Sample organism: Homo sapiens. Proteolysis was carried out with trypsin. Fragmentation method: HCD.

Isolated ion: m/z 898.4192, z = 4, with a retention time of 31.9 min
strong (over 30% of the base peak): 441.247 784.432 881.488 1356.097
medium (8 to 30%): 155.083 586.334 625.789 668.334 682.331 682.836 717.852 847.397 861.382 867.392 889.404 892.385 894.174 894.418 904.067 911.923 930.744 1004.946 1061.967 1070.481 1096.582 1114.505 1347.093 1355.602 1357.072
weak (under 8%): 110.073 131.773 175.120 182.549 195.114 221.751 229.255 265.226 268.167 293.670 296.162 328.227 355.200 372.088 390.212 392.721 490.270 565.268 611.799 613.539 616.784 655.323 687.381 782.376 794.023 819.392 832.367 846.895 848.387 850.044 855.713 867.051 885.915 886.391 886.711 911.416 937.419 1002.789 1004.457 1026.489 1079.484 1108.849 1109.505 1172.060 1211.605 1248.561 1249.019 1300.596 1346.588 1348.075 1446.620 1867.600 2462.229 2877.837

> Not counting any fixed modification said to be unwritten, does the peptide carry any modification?
No, there is none to report.

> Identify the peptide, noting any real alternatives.
PGLSYHYAHSHLAEEEGEDKEDSQPPTPVSQR, firm, 99%

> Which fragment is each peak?
110.07 [H immonium], 155.08 [b2+], 175.12 [y1+], 195.11 [int PP], 268.17 [b3+], 293.67 [y5++], 296.16 [int PPT], 355.20 [b4+], 390.21 [y3+], 392.72 [y7++], 441.25 [y8++], 586.33 [y5+], 616.78 [b11-H2O++], 625.79 [b11++], 655.32 [b6+], 682.33 [b12++], 682.84 [b12++ isotope], 687.38 [y6+], 717.85 [b13++], 782.38 [b14++], 784.43 [y7+], 794.02 [b21+++], 832.37 [b22+++], 846.90 [b15++], 861.38 [b23+++], 881.49 [y8+], 904.07 [b24+++], 911.42 [b16++], 1004.46 [b18++], 1026.49 [b9+], 1061.97 [b19++], 1070.48 [y19-NH3++], 1079.48 [y28+++], 1096.58 [y10+], 1114.51 [y20++], 1211.61 [y11+], 1346.59 [b24-H2O++], 1347.09 [b24-H2O++ isotope], 1355.60 [b24++], 1356.10 [b24++ isotope]